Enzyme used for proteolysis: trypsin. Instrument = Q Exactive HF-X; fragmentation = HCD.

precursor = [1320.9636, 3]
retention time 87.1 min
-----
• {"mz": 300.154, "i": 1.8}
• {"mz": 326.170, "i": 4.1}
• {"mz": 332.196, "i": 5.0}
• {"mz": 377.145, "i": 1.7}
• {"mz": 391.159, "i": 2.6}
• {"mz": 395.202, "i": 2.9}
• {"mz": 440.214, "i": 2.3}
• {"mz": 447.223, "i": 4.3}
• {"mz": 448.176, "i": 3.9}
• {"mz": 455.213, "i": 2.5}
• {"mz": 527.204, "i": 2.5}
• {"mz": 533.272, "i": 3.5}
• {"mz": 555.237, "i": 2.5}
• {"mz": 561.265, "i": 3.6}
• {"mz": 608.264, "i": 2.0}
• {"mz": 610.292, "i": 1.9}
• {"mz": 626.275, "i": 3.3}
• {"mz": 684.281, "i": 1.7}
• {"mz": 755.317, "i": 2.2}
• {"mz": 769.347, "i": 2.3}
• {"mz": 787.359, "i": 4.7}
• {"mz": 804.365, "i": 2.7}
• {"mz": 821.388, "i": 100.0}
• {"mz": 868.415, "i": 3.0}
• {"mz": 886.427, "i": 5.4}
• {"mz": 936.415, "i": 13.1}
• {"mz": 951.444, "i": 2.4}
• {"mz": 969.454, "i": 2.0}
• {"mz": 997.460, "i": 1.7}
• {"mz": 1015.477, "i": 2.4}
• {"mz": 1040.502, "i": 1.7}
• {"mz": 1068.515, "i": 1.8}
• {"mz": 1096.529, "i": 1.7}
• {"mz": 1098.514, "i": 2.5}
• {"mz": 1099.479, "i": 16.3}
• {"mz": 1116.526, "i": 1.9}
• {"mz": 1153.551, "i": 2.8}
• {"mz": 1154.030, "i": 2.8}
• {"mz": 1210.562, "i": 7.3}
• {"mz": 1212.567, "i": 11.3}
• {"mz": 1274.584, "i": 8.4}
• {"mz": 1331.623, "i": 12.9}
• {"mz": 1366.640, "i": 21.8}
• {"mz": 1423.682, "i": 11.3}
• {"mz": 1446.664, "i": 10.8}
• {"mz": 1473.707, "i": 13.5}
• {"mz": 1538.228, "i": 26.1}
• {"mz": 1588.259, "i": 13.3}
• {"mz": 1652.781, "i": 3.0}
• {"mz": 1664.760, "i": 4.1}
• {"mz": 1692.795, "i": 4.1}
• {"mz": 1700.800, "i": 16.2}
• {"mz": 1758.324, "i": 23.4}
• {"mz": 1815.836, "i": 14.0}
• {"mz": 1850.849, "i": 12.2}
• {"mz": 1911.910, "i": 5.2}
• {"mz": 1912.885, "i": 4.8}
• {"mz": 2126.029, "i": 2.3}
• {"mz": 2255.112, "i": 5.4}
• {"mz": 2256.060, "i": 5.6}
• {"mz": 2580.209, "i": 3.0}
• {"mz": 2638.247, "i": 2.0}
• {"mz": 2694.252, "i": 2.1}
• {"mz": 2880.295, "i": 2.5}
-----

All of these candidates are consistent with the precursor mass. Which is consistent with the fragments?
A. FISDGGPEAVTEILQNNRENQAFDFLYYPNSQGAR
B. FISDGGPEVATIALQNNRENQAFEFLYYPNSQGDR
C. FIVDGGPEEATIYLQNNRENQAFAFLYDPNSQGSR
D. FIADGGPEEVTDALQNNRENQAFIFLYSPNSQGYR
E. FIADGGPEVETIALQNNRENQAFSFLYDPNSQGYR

E, FIADGGPEVETIALQNNRENQAFSFLYDPNSQGYR. Matched b and y fragment ions: 2 for A, 6 for B, 7 for C, 13 for D and 22 for E.

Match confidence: 99%
Fragment assignments: {"internal IAD": 300.154, "internal PEV": 326.170, "b3": 332.196, "y3": 395.202, "b4": 447.223, "internal PEVE": 455.213, "a6": 533.272, "b6": 561.265, "y5": 610.292, "b8-H2O": 769.347, "b8": 787.359, "y7-NH3": 804.365, "y7": 821.388, "b9-H2O": 868.415, "b9": 886.427, "y8": 936.415, "b10-H2O": 997.460, "b10": 1015.477, "b11-H2O": 1098.514, "y9": 1099.479, "b11": 1116.526, "y20(2+)": 1210.562, "y10": 1212.567, "y21(2+)": 1274.584, "y23(2+)": 1366.640, "y12": 1446.664, "y25(2+)": 1473.707, "y26(2+)": 1538.228, "y14": 1664.760, "y29(2+)": 1700.800, "y33(2+)": 1850.849}